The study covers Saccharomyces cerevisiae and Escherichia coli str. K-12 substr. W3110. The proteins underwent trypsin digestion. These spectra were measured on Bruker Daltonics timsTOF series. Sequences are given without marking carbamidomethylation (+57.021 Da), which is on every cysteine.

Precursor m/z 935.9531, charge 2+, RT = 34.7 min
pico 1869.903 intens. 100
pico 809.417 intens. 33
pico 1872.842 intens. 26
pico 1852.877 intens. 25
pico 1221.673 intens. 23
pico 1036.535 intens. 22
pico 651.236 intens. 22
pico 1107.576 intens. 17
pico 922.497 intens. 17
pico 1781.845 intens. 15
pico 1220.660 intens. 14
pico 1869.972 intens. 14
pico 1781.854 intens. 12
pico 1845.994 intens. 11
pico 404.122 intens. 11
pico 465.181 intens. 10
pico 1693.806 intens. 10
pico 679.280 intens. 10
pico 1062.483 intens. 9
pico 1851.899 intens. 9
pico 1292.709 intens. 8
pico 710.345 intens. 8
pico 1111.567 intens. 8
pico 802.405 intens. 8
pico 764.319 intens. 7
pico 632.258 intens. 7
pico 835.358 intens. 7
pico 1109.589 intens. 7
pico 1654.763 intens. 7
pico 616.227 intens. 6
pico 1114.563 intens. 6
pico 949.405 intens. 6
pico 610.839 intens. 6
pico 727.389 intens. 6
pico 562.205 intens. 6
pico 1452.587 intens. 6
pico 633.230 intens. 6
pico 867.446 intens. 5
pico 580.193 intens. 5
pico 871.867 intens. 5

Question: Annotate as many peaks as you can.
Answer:
465.18	y4+
580.19	y5+ +D
651.24	y6+ +A
764.32	y7+ +I
835.36	y8+ +A
949.41	y9+ +N
1062.48	y10+ +L
710.35	b7+
809.42	b8+ +V
922.50	b9+ +L
1036.54	b10+ +N
1107.58	b11+ +A
1220.66	b12+ +I
610.84	b12++
1781.85	b17+
633.23	y6-H2O+
404.12	int. DCQ

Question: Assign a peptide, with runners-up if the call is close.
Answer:
  SGVSHELVLNAIADCQSA (confidence 0.99)

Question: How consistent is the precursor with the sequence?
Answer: The computed m/z is 935.9518; the error is therefore +1.4 ppm.

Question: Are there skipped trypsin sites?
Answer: None were missed.

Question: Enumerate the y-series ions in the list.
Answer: y4, y5, y6, y7, y8, y9 and y10.